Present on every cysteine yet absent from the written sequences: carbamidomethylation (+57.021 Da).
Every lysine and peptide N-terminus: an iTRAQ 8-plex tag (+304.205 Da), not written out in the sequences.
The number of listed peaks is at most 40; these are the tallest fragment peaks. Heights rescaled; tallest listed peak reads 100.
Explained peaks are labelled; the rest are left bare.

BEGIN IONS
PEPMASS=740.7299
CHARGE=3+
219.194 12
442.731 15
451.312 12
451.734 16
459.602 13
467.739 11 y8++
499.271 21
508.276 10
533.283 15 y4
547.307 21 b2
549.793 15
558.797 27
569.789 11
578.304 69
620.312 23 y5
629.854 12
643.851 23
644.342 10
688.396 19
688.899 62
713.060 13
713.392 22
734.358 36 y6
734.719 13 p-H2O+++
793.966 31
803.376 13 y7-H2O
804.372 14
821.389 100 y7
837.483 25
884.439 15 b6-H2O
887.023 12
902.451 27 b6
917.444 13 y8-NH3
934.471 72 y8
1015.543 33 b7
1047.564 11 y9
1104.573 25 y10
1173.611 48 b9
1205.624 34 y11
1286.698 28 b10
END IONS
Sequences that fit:
#1 QNPNGSITGIISNSPNFR 99%
Molecular formula: C88[13C]7H154N29[15N]O31
Monoisotopic mass: 2219.1601 Da
Error: +3.5 ppm
Bonds covered: 10 of 17
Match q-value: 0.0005
Organism: Phaeodactylum tricornutum
Order taken from the database: Q1-N2, P3-S6, P15-R18

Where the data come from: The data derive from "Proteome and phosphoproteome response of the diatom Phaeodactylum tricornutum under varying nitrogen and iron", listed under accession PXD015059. The sample is from Phaeodactylum tricornutum. Conditions of this sample: material: cells. Proteins were proteolysed with trypsin. Run on LTQ Orbitrap Velos.